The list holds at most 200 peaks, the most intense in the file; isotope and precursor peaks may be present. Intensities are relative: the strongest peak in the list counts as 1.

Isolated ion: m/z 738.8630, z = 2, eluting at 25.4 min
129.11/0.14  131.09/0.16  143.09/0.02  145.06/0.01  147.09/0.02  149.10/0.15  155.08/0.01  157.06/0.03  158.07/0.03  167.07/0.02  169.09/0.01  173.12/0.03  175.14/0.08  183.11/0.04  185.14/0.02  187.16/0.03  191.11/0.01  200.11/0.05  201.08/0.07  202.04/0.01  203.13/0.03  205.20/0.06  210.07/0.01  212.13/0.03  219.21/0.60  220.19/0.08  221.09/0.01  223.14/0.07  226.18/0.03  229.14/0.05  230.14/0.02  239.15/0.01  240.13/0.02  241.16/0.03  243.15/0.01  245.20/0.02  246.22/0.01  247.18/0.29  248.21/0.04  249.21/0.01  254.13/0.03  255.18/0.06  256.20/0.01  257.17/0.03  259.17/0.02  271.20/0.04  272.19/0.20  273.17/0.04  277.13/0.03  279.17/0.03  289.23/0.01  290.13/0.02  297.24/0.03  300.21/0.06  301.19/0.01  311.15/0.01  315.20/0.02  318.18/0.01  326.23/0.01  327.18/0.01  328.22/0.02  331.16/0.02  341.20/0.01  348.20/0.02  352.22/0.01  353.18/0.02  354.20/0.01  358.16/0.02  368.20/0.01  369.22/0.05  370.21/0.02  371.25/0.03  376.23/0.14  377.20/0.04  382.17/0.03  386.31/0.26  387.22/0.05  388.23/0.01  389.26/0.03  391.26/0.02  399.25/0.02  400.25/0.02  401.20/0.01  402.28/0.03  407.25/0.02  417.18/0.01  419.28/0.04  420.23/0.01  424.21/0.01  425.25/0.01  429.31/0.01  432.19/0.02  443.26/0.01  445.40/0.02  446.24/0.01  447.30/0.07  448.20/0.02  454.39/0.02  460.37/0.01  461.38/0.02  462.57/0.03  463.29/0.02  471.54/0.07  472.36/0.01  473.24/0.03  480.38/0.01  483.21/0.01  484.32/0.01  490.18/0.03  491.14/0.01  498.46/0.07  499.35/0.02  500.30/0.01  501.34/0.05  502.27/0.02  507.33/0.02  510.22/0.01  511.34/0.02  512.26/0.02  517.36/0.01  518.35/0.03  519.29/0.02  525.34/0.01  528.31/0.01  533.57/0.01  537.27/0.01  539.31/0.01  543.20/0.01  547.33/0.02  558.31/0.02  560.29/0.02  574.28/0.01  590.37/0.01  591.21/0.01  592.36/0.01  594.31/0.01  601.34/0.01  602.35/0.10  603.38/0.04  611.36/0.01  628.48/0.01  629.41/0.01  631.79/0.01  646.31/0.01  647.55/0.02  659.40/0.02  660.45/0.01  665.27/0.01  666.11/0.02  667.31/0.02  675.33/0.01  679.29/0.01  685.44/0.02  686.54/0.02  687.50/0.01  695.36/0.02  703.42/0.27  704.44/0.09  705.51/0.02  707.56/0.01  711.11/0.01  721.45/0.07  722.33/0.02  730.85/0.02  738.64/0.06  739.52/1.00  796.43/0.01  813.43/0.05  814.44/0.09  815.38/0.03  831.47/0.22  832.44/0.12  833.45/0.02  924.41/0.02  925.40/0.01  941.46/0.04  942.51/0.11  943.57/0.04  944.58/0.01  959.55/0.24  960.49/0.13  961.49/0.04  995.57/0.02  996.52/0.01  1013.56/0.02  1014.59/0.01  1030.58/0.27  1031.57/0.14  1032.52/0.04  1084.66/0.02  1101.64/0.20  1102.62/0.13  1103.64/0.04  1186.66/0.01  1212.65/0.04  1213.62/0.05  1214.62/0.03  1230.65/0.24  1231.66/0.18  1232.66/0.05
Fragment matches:
ion	m/z
y1	175.14
y2	272.19
y3	386.31
y4	501.34
y5	602.35
y6	703.42
y7	831.47
y8	959.55
y9	1030.58
y10	1101.64
y11	1230.65
b2	247.18
b3	376.23
b4	447.30
b5	518.35
b6	646.31
y2-NH3	255.18
y3-NH3	369.22
y4-NH3	484.32
y6-H2O	685.44
y7-H2O	813.43
y7-NH3	814.44
y8-NH3	942.51
y8-H2O^2	471.54
y9-NH3	1013.56
y11-H2O	1212.65
y11-NH3	1213.62
b2-H2O	229.14
b4-H2O	429.31
a2	219.21
a4	419.28
b3 isotope	377.20
y3 isotope	387.22
b4 isotope	448.20
y4 isotope	502.27
y5 isotope	603.38
y6 isotope	704.44
y7-NH3 isotope	815.38
y7 isotope	832.44
y8-NH3 isotope	943.57
y8 isotope	960.49
y9-NH3 isotope	1014.59
y9 isotope	1031.57
y10 isotope	1102.62
y11-NH3 isotope	1214.62
y11 isotope	1231.66
Shortlist: {"FVEAAQQTTDNPR": "confident, 99%"}
Chemical formula: C62H97N19O23; Theoretical neutral mass: 1475.7005 Da; Protein's organism: Trypanosoma brucei

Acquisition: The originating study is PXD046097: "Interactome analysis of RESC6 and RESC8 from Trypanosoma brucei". Taxonomy: Trypanosoma brucei. Recorded for this sample: strain: procyclic form 29-13; material: mitochondrial extract; extract: streptavidin pulldown of biotinylated proteins; genotype: RESC6-TurboID, RESC14 RNAi. Digested with trypsin. The peptide ions were fragmented by HCD; the mass spectrometer was Orbitrap Fusion Lumos. Fragment m/z values are accurate only to about 0.5.